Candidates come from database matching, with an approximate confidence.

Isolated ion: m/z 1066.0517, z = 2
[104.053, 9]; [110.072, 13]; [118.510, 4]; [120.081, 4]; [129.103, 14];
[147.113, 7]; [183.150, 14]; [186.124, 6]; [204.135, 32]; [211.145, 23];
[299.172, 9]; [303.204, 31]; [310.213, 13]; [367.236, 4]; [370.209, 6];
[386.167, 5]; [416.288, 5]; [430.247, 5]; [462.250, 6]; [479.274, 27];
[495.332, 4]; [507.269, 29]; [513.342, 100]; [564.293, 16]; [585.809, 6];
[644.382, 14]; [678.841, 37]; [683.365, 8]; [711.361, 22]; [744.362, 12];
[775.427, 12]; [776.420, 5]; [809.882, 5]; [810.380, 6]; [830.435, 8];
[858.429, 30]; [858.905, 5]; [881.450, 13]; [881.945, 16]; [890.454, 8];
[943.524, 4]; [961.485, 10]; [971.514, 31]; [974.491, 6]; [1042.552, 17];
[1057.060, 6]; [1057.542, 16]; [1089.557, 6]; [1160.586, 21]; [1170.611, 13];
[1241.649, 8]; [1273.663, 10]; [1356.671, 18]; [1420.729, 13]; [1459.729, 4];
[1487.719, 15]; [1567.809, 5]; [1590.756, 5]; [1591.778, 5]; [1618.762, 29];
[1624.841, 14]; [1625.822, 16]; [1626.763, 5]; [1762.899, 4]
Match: IANAHGFFIAQADMMPLVGK
Certainty: 99%
Other candidates: nothing close
Chemical formula: C97H151N25O25S2 | Precursor error: +6.3 ppm | Explained intensity: 92% | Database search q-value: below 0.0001 | Residues whose order the peaks leave open: I1-N3
Explained peaks: 147.113 -> y1, 204.135 -> y2, 303.204 -> y3, 416.288 -> y4, 513.342 -> y5, 644.382 -> y6, 775.427 -> y7, 890.454 -> y8, 961.485 -> y9, 1089.557 -> y10, 1160.586 -> y11, 1273.663 -> y12, 1420.729 -> y13, 1567.809 -> y14, 1624.841 -> y15, 881.450 -> y16++, 299.172 -> b3, 370.209 -> b4, 507.269 -> b5, 564.293 -> b6, 711.361 -> b7, 858.429 -> b8, 971.514 -> b9, 1042.552 -> b10, 1170.611 -> b11, 585.809 -> b11++, 1241.649 -> b12, 1356.671 -> b13, 678.841 -> b13++, 1487.719 -> b14, 744.362 -> b14++, 1618.762 -> b15, 809.882 -> b15++, 129.103 -> y1-H2O, 186.124 -> y2-H2O, 479.274 -> a5, 683.365 -> a7, 830.435 -> a8, 943.524 -> a9, 1459.729 -> a14, 1590.756 -> a15, 1057.542 -> p-NH3++, 183.150 -> PL-CO internal, 211.145 -> PL internal, 310.213 -> PLV internal, 367.236 -> PLVG internal, 386.167 -> AQAD internal, 104.053 -> imm M, 110.072 -> imm H, 120.081 -> imm F, 810.380 -> b15++ isotope, 881.945 -> y16++ isotope

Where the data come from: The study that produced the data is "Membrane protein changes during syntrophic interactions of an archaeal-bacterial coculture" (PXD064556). Species in the dataset: Nitratidesulfovibrio vulgaris str. Hildenborough and Methanococcus maripaludis S2. Conditions of this sample: material: whole cells; medium: CCMA medium, anaerobic, 37 °C; time: stationary phase. The protease used was trypsin. Recorded with HCD fragmentation (instrument: Orbitrap Exploris 480).